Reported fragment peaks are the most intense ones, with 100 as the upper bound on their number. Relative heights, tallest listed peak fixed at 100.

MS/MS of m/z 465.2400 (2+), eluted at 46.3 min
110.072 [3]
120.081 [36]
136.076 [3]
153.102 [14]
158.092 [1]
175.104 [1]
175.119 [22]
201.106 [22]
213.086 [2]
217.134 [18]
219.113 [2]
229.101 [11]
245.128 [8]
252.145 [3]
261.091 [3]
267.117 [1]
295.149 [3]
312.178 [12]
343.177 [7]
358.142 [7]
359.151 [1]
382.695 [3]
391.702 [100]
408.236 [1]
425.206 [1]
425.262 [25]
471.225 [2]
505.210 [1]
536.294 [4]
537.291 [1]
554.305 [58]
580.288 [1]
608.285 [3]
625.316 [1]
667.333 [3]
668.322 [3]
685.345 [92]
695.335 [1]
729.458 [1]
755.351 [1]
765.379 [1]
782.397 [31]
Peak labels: 391.702 -> y6²⁺; 685.345 -> y5; 554.305 -> y4; 120.081 -> Imm-F; 782.397 -> y6; 425.262 -> y3; 175.119 -> y1; 201.106 -> internal PM-CO; 217.134 -> a2; 312.178 -> y2; 229.101 -> internal PM; 245.128 -> b2; 358.142 -> internal PME; 343.177 -> y5²⁺; 536.294 -> y4-H2O; 382.695 -> y6-H2O²⁺; 110.072 -> Imm-H; 295.149 -> y2-NH3; 668.322 -> y5-NH3; 608.285 -> internal PMELH; 667.333 -> y5-H2O; 261.091 -> internal ME; 471.225 -> internal PMEL; 408.236 -> y3-NH3; 158.092 -> y1-NH3; 755.351 -> b6; 505.210 -> b4
Best match: FPMELHR
Est. probability: 90%
Competing matches: none
Modified residues: none
Calculated monoisotopic mass: 928.4589 Da
Cleavages seen: 6 of 6
Taxon: Homo sapiens
Observed mass: 928.465 Da

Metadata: The material is from Homo sapiens. The peptide ions were fragmented by HCD.